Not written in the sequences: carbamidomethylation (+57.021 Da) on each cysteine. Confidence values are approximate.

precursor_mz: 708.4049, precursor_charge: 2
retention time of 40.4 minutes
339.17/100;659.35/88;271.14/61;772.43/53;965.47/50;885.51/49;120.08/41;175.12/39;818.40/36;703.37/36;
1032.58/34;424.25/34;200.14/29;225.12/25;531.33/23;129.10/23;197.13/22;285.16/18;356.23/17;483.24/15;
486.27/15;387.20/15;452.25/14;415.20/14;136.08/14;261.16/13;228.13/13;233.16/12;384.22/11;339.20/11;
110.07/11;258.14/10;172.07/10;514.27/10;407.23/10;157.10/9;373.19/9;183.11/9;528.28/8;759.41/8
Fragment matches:
y1 175.12
y6 659.35
y7 772.43
y8 885.51
y9 1032.58
b2 157.10
b3 271.14
b4 384.22
y3-NH3 387.20
b5-NH3 514.27
a2 129.10
a4 356.23
int(GN) 172.07
int(NL-CO) 200.14
int(NL) 228.13
int(LF-CO) 233.16
int(LF) 261.16
int(GNL) 285.16
imm F 120.08
Match: VGNLFILPASQTR
Reliability: 99%
Modified residues: none
Molecular formula: C64H106N18O18
Calculated monoisotopic mass: 1414.7932 Da
Matched intensity: 53%
Source protein: Septum site-determining protein MinD (minD, B6EIV7)
Residues: 80-92
Precursor neutral mass: 1414.795 Da
Order taken from the database: V1-G2, P8-T12

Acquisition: Derived from Aliivibrio salmonicida LFI1238. Recorded for this sample: strain: LFI1238; medium: minimal medium with 1% beta-chitin as sole carbon source; time: mid-exponential phase. For digestion, trypsin was used. For these measurements the instrument was Q Exactive and fragmentation was done by HCD.